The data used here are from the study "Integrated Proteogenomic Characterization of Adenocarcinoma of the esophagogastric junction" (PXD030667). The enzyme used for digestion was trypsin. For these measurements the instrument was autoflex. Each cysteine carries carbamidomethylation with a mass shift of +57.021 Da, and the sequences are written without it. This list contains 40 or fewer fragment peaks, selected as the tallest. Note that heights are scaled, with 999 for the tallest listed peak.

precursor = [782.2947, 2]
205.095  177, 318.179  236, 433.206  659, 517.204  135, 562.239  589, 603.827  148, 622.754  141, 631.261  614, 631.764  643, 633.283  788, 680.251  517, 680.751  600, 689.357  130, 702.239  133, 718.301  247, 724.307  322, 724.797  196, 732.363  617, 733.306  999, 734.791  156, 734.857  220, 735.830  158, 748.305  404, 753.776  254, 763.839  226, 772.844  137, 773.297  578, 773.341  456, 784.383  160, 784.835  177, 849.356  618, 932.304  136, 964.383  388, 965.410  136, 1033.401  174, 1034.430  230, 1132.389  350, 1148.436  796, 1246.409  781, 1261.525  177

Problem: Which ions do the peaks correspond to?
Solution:
- parent-H3PO4++, 733.306
- y10-H3PO4, 1148.436
- y5, 633.283
- y10, 1246.409
- b4, 433.206
- y11-H3PO4++ M+1, 631.764
- y7, 849.356
- y11-H3PO4++, 631.261
- y11++ M+1, 680.751
- y4, 562.239
- parent-H2O++, 773.297
- y11++, 680.251
- y6, 748.305
- y8, 964.383
- y12++, 753.776
- b7-H3PO4, 718.301
- b3, 318.179
- b2, 205.095
- y11-H3PO4, 1261.525
- b10-H3PO4, 1033.401
- y9-H3PO4++, 517.204

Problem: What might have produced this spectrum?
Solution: GFIDS[Phospho]DTDAEEER - high, 99%